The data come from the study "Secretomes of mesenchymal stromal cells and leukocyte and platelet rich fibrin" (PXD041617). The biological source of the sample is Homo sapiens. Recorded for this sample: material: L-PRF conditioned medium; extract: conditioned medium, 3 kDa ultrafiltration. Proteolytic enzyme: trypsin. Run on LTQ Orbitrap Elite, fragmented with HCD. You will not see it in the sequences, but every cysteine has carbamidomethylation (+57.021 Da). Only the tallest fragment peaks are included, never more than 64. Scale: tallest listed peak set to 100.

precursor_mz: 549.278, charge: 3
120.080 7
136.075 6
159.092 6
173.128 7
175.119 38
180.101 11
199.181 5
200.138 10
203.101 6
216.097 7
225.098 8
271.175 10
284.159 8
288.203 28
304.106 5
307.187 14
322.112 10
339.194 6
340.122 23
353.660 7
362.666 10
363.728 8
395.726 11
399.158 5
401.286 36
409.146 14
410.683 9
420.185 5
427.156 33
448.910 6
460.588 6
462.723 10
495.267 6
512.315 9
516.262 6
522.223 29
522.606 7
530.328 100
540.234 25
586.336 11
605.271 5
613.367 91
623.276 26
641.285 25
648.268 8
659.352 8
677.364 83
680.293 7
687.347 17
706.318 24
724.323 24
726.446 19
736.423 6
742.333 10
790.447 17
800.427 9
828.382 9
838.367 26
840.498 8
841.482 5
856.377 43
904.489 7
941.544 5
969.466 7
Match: DSHSLTTNIM[+15.9949]EILR (confidence 0.99)
PTMs: oxidation on M10
Molecular formula: C68H116N20O25S
Calculated monoisotopic mass: 1644.8141 Da
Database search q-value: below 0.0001
Species: Homo sapiens
Neutral mass: 1644.812 Da
What each peak is:
y1 175.12
y2 288.20
y3 401.29
y4 530.33
y5 677.36
y6 790.45
y6++ 395.73
y7 904.49
b3 340.12
b4 427.16
b5 540.23
b6 641.29
b7 742.33
b8 856.38
b9 969.47
b11++ 623.28
y2-NH3 271.18
y4-H2O 512.32
y5-CH4SO 613.37
y5-H2O 659.35
y6-CH4SO 726.45
y6-CH4SO++ 363.73
y7-CH4SO 840.50
y8-CH4SO 941.54
b3-H2O 322.11
b4-H2O 409.15
b5-H2O 522.22
b7-H2O 724.32
b7-H2O++ 362.67
b8-H2O 838.37
a4 399.16
a8 828.38
internal-TT 203.10
internal-TN 216.10
internal-SH 225.10